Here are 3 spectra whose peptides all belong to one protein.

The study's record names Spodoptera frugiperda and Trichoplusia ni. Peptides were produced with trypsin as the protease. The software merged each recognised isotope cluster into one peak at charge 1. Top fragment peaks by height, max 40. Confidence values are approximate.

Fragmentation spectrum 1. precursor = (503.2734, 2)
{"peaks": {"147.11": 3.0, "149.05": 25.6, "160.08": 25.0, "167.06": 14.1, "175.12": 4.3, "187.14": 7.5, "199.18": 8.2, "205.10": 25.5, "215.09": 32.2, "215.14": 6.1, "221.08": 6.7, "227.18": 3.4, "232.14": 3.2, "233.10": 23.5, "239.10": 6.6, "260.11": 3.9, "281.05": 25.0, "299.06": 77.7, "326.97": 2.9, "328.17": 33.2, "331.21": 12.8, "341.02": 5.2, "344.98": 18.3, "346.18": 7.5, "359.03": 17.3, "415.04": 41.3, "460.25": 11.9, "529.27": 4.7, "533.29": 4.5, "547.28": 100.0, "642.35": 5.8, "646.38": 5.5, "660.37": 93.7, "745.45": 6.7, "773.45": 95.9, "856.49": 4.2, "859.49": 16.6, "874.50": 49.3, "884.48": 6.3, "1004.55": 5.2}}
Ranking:
1. MTLLSEVGR, probability 99%
Matched peaks:
175.12	y1
187.14	int TL-CO
199.18	int LL-CO
205.10	a2
215.09	b2-H2O
215.14	int TL
227.18	int LL
232.14	y2
233.10	b2
328.17	b3-H2O
331.21	y3
346.18	b3
460.25	y4
529.27	y5-H2O
547.28	y5
642.35	y6-H2O
660.37	y6
773.45	y7
856.49	y8-H2O
874.50	y8

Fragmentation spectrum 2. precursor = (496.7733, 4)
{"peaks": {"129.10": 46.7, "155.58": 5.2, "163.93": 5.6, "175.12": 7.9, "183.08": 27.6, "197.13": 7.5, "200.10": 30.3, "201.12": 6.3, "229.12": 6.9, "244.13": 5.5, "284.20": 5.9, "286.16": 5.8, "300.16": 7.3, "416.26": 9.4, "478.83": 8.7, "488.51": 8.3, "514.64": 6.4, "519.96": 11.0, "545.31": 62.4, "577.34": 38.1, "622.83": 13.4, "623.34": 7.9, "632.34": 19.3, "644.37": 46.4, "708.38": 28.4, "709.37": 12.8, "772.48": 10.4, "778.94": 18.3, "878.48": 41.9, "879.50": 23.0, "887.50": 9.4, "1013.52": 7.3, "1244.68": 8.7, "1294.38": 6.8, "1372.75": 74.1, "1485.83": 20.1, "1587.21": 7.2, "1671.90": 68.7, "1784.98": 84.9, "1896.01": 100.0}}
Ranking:
1. AQLDALKDELDKVELQR, probability 99%
Matched peaks:
175.12	y1
183.08	b2-NH3
200.10	b2
201.12	int LD-CO
229.12	int LD
244.13	int KD
300.16	int LDA
416.26	y3
545.31	y4
622.83	y10^2+
644.37	y5
772.48	y6
778.94	y13^2+
887.50	y7
1372.75	y11
1485.83	y12
1671.90	y14
1784.98	y15
1896.01	y16-NH3

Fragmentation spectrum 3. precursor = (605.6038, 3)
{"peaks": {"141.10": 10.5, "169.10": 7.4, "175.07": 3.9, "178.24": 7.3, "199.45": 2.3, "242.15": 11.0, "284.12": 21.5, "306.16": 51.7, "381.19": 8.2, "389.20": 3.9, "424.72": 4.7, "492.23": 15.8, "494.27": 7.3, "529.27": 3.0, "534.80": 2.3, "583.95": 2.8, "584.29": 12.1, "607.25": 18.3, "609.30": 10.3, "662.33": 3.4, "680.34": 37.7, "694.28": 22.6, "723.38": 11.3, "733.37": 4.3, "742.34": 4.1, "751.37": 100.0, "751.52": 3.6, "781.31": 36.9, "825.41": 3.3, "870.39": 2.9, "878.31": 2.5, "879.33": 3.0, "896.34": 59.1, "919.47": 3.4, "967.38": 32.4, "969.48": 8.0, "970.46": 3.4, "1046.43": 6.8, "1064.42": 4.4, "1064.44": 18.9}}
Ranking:
1. GSVHLDAAPADSSDADMR, probability 99%
Matched peaks:
141.10	int AP-CO
169.10	int AP
175.07	int SS
284.12	int PAD
306.16	y2
381.19	b4
424.72	b9^2+
492.23	y4
494.27	b5
607.25	y5
609.30	b6
662.33	b7-H2O
680.34	b7
694.28	y6
723.38	a8
733.37	b8-H2O
751.37	b8
781.31	y7
870.39	y17-H2O^2+
896.34	y8
919.47	b10
967.38	y9
1046.43	y10-H2O
1064.44	y10

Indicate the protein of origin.
Protein hook (LOC113496462, A0A7E5VTM7, Trichoplusia ni).

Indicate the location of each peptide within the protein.
GSVHLDAAPADSSDADMR (163-180), MTLLSEVGR (202-210), AQLDALKDELDKVELQR (248-264).

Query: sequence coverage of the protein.
Of 694 residues, they cover 44 (6%).